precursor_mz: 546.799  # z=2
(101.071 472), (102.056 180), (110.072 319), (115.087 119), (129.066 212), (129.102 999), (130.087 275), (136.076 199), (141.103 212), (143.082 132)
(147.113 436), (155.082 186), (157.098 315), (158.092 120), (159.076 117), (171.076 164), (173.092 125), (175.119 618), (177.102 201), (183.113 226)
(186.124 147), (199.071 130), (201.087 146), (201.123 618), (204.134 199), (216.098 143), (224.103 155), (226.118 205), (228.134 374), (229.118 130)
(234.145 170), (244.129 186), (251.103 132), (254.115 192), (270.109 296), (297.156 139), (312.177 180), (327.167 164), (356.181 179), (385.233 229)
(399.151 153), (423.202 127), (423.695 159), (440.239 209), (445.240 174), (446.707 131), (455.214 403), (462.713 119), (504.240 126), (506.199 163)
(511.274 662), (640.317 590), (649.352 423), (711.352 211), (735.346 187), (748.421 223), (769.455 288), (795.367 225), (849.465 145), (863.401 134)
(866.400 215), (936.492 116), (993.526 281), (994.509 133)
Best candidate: VGSTVTNTVSK, 99%
Mods: none; Calculated mass: 1091.5823 Da; Explained intensity: 26%; Cleavages seen: 7 of 10; Source protein: Uncharacterized protein (D9Q98_001954, A0A9D4TVC2); Protein positions: 74-84; Precursor neutral mass: 1091.583 Da; Order taken from the database: T6-V9
Ions assigned:
  129.102 a2
  147.113 y1
  649.352 y6
  157.098 b2
  993.526 y10
  130.087 y1-NH3
  748.421 y7
  226.118 b3-H2O
  244.129 b3
  234.145 y2
  327.167 b4-H2O
  849.465 y8
  936.492 y9

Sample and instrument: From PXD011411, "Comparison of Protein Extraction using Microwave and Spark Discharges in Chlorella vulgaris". The biological source of the sample is Chlorella vulgaris. Sample conditions: material: whole cells; treatment: spark discharge; extract: pellet; time: directly processed. The sample was digested using trypsin. Acquired on Q Exactive with HCD.